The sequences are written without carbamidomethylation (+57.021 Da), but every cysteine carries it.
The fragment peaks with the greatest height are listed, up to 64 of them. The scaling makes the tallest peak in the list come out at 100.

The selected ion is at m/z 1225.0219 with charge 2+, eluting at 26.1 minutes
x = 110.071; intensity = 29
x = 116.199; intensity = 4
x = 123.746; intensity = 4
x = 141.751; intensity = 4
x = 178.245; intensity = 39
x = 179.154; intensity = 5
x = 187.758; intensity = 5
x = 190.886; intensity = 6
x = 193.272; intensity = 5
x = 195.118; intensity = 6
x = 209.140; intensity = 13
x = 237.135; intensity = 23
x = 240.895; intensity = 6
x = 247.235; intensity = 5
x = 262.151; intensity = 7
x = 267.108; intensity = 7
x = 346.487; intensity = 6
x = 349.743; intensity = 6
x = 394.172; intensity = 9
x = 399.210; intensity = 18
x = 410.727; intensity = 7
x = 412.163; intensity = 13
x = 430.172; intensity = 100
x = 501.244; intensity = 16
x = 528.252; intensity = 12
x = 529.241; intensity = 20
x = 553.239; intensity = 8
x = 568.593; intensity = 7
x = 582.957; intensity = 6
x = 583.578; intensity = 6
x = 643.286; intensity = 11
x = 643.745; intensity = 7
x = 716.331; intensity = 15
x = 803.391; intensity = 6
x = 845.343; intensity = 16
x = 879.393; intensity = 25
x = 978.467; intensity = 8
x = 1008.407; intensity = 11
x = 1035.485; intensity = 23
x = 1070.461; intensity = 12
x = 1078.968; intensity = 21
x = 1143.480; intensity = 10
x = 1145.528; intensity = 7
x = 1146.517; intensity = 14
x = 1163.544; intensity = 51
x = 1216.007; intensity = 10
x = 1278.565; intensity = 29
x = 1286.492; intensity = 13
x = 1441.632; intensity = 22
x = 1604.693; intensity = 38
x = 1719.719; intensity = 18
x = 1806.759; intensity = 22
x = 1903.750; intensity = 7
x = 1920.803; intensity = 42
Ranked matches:
1) YEHVNSDYYDQGVYSTEHSR, high, 99%
Theoretical neutral mass: 2448.0254 Da
Precursor mass error: +1.6 ppm
Cleavages seen: 17 of 19
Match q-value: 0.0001
Order not fixed by the main ion series: S15-T16, S19-R20
Fragment assignments: 110.071 = imm(H) | 209.140 = int(HV-CO) | 237.135 = int(HV) | 262.151 = y2 | 267.108 = int(EH) | 399.210 = y3 | 412.163 = b3-H2O | 430.172 = b3 | 501.244 = a4 | 528.252 = y4 | 529.241 = b4 | 643.286 = b5 | 643.745 = b10++ | 716.331 = y6 | 845.343 = b7 | 879.393 = y7 | 978.467 = y8 | 1008.407 = b8 | 1035.485 = y9 | 1070.461 = y18-NH3++ | 1078.968 = y18++ | 1143.480 = y19++ | 1145.528 = y10-H2O | 1146.517 = y10-NH3 | 1163.544 = y10 | 1216.007 = p-H2O++ | 1278.565 = y11 | 1286.492 = b10 | 1441.632 = y12 | 1604.693 = y13 | 1719.719 = y14 | 1806.759 = y15 | 1920.803 = y16

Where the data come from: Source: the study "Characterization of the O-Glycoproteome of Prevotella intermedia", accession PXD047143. Sampled organism(s): Prevotella intermedia ATCC 25611 = DSM 20706. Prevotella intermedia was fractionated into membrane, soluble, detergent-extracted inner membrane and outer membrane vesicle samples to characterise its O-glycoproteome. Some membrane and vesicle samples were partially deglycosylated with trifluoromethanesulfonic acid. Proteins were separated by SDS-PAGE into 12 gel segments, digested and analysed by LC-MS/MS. Sample details: strain: ATCC 25611. The digesting enzyme was trypsin. MS used: Orbitrap Fusion Lumos.